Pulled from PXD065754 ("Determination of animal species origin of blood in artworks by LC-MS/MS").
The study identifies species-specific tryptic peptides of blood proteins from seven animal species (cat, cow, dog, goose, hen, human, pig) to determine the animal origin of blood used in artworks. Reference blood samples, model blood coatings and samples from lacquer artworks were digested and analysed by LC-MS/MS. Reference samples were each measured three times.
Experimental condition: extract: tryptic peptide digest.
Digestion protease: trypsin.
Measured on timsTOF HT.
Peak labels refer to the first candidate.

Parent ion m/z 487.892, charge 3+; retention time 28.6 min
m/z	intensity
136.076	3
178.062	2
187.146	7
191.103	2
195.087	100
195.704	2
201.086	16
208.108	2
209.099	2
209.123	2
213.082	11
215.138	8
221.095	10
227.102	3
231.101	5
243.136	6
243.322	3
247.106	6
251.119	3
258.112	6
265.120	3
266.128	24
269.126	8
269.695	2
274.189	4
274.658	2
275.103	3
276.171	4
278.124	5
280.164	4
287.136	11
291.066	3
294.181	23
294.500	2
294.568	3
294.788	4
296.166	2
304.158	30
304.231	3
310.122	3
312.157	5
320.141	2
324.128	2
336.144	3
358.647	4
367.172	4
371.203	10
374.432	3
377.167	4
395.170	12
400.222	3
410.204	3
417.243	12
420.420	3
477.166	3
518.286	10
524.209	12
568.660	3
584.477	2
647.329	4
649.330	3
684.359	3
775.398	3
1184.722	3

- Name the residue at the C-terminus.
  Arginine (R)

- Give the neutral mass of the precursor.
  The calculation (m/z − 1.00728) × 3 returns 1460.654 Da.

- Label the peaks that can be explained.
  304.158 = y2, 417.243 = y3, 209.123 = y3++, 518.286 = y4, 647.329 = y5, 775.398 = y7, 195.087 = b2, 266.128 = b3, 395.170 = b4, 524.209 = b5, 287.136 = y2-NH3, 400.222 = y3-NH3, 367.172 = a4, 201.086 = AE internal, 215.138 = TL internal, 136.076 = imm(Y)

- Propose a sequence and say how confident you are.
  - GHAEEYGAETLER | 0.99

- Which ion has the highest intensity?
  The m/z 195.087 peak is b2, meaning the first 2 residues (GH), charge 1+.